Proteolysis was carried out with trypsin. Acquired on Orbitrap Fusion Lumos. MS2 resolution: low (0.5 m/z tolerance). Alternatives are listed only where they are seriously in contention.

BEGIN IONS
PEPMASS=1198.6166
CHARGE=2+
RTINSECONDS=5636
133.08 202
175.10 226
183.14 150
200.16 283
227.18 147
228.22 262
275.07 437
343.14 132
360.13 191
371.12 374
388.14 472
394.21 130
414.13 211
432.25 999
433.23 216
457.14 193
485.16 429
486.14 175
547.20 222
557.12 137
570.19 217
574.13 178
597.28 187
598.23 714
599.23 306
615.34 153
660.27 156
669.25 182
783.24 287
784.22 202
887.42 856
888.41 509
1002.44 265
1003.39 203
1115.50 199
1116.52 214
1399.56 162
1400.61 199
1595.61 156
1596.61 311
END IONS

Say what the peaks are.
432.25 y4 | 887.42 y9 | 598.23 b5-NH3 | 888.41 y9 13C | 388.14 b3 | 485.16 b4-NH3 | 371.12 b3-NH3 | 599.23 b5-NH3 13C | 783.24 b7-H2O | 200.16 a2 | 1002.44 y10 | 228.22 b2 | 175.10 y1 | 547.20 y5 | 433.23 y4 13C | 414.13 y4-H2O | 1003.39 y10 13C | 1115.50 y11 | 360.13 a3 | 597.28 b5-H2O | 669.25 b6-NH3 | 486.14 b4-NH3 13C | 1399.56 y14 | 660.27 y6 | 615.34 b5

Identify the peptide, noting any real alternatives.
{"QVC[+57.0215]NLADPVGQVIDGGLLDSGLR": 0.99}

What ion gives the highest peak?
The identity of the m/z 432.25 peak is y4: the last 4 residues (SGLR), charge 1+.

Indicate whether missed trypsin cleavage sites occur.
Zero missed sites.